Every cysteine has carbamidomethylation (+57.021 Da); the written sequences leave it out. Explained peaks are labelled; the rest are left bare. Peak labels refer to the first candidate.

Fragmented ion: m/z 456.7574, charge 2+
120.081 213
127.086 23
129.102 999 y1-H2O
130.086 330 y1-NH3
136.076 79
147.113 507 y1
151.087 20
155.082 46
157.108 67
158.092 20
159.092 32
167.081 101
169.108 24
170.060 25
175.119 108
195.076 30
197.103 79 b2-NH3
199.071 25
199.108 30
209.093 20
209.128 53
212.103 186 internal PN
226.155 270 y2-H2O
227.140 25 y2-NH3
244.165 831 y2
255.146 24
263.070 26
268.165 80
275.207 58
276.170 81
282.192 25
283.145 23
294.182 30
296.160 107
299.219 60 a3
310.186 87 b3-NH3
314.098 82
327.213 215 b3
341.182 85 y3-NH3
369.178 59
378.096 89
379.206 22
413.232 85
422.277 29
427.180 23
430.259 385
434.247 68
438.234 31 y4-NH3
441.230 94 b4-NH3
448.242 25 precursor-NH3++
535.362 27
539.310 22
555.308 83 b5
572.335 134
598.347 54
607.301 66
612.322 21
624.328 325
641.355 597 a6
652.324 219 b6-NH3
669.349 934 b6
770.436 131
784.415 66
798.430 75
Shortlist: {"RGLMPNPK": "very likely"}
Calculated monoisotopic mass: 911.5011 Da; Error: -0.9 ppm; Share of listed intensity explained: 64%; Source protein: Large ribosomal subunit protein uL1 (rplA, Q73JJ4); Residues: 130-137; Residues the ladder does not order: R1-L3, M4-P5

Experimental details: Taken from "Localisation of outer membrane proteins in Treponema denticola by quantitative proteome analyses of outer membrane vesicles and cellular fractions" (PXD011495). Sample from Treponema denticola ATCC 35405. Protein digestion was performed with trypsin. Data were collected on Q Exactive.